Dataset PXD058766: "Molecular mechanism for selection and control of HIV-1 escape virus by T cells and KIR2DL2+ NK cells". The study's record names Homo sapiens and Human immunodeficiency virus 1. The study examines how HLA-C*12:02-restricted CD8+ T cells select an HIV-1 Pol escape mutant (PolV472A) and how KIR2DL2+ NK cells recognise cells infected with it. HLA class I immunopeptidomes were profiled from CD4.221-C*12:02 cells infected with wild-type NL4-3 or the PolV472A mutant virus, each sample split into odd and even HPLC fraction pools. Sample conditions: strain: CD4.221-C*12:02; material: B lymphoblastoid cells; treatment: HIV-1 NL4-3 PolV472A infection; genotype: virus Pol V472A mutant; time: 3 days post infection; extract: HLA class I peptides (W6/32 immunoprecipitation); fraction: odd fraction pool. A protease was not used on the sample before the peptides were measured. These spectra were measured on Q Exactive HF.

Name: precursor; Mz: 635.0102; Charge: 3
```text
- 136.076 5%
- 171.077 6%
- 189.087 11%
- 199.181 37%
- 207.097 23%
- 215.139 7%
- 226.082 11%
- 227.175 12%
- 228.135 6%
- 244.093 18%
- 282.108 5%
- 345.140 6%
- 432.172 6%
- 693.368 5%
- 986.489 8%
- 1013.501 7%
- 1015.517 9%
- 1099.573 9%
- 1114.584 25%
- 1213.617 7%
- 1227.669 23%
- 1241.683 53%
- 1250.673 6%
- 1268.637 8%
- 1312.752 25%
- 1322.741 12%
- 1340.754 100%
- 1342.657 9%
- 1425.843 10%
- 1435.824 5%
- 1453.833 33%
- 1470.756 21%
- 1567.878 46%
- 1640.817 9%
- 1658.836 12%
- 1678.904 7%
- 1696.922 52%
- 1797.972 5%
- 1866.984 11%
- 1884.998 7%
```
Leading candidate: LIKTVETRDGQVINETS (90%)
PTMs: none | Molecular formula: C80H139N23O30 | Theoretical neutral mass: 1902.0058 Da | Precursor mass error: +1.5 ppm | Intensity explained: 72% | Bonds covered: 7 of 16 | Protein match: Vimentin (VIM, P08670) | Position in protein: 443-459 | Organism: Homo sapiens | Residues whose order the peaks leave open: K3-Q11
Annotation:
```text
- 136.076 5% "none"
- 171.077 6% "none"
- 189.087 11% "y2-H2O"
- 199.181 37% "a2"
- 207.097 23% "y2"
- 215.139 7% "none"
- 226.082 11% "NE-H2O internal"
- 227.175 12% "b2"
- 228.135 6% "QV internal"
- 244.093 18% "NE internal"
- 282.108 5% "none"
- 345.140 6% "NET internal"
- 432.172 6% "y4-H2O"
- 693.368 5% "none"
- 986.489 8% "none"
- 1013.501 7% "none"
- 1015.517 9% "none"
- 1099.573 9% "none"
- 1114.584 25% "none"
- 1213.617 7% "none"
- 1227.669 23% "none"
- 1241.683 53% "b11"
- 1250.673 6% "none"
- 1268.637 8% "none"
- 1312.752 25% "a12"
- 1322.741 12% "b12-H2O"
- 1340.754 100% "b12"
- 1342.657 9% "none"
- 1425.843 10% "a13"
- 1435.824 5% "b13-H2O"
- 1453.833 33% "b13"
- 1470.756 21% "none"
- 1567.878 46% "b14"
- 1640.817 9% "none"
- 1658.836 12% "y15-H2O"
- 1678.904 7% "b15-H2O"
- 1696.922 52% "b15"
- 1797.972 5% "b16"
- 1866.984 11% "none"
- 1884.998 7% "none"
```